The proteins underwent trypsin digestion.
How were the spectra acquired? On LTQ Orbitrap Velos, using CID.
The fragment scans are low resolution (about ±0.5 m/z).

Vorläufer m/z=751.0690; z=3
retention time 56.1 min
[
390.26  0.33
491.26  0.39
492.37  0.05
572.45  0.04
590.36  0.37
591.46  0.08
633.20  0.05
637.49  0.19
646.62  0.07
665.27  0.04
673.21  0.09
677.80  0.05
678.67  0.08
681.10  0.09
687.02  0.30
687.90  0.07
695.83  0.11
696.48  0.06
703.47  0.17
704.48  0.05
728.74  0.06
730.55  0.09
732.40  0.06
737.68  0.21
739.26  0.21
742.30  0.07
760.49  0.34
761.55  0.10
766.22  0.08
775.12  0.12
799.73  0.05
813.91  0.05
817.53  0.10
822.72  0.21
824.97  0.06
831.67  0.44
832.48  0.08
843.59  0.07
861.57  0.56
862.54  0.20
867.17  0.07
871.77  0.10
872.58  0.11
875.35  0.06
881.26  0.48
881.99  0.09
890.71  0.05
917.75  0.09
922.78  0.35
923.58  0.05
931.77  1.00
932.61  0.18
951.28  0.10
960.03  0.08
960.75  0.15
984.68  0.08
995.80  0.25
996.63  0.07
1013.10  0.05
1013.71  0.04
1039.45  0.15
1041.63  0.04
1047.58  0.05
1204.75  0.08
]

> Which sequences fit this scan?
* LLTGNKEDIGYSVTGLVTGASR, probability 0.99

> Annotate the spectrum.
390.26 is y4, 491.26 is y5, 492.37 is y5 iso1, 572.45 is y6-H2O, 590.36 is y6, 591.46 is y6 iso1, 637.49 is b12-H2O++, 646.62 is b12++, 687.02 is b13-H2O++, 695.83 is b13++, 703.47 is y7, 704.48 is y7 iso1, 760.49 is y8, 761.55 is y8 iso1, 775.12 is b15++, 822.72 is b16-H2O++, 831.67 is b16++, 861.57 is y9, 862.54 is y9 iso1, 881.26 is b17++, 922.78 is b18-H2O++, 931.77 is b18++, 951.28 is b19-H2O++, 960.03 is b19++, 984.68 is b9, 995.80 is b20++, 1013.10 is y20++, 1039.45 is b21++, 1041.63 is b10, 1047.58 is y11, 1204.75 is b11

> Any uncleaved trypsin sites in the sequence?
Missed cleavages: 1; C-terminal to K6.

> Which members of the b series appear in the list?
b9, b10, b11, b12, b13, b15, b16, b17, b18, b19, b20 and b21.